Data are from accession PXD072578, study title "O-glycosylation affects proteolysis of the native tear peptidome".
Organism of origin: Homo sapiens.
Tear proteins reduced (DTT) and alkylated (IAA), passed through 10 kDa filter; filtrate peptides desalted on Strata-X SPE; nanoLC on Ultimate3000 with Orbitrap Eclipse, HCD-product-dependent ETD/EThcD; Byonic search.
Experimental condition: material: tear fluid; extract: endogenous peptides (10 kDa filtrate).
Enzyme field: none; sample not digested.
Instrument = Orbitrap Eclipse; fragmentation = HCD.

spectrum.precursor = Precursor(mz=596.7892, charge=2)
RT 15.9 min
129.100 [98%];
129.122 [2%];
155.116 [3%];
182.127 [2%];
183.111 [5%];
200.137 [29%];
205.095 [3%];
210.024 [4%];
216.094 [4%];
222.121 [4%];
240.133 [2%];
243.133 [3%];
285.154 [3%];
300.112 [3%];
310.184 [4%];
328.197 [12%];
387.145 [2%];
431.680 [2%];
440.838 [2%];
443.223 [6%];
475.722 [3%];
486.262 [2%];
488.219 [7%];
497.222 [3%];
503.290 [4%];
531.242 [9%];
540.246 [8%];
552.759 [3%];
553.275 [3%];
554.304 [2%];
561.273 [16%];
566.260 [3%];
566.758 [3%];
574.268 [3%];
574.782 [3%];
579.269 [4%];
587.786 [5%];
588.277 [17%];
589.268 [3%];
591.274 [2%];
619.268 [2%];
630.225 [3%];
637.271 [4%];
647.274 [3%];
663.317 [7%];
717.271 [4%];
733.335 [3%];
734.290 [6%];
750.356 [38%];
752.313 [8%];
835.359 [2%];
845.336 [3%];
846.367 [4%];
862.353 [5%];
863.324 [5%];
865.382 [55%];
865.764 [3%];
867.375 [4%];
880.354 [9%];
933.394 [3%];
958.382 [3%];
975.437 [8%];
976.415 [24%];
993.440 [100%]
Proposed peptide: AKQDSC[Carbamidomethyl]RSQL (99%)
Mods: carbamidomethylation on C6
Elemental formula: C46H81N17O18S
Theoretical neutral mass: 1191.5666 Da
Explained intensity: 60%
Backbone bonds with an ion: 7 of 9
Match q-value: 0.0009
Organism: Homo sapiens
Measured neutral mass: 1191.564 Da
Order taken from the database: R7-Q9
Interpreted peaks:
503.290 → y4
663.317 → y5 +C[Carbamidomethyl]
750.356 → y6 +S
865.382 → y7 +D
993.440 → y8 +Q
497.222 → y8^2+
561.273 → y9^2+ +K
200.137 → b2 +AK
328.197 → b3 +Q
443.223 → b4 +D
531.242 → b9^2+
243.133 → y2-NH3
486.262 → y4-NH3
733.335 → y6-NH3
975.437 → y8-H2O
976.415 → y8-NH3
488.219 → y8-H2O^2+
552.759 → y9-NH3^2+
182.127 → b2-H2O
183.111 → b2-NH3
310.184 → b3-H2O
587.786 → p-H2O^2+
588.277 → p-NH3^2+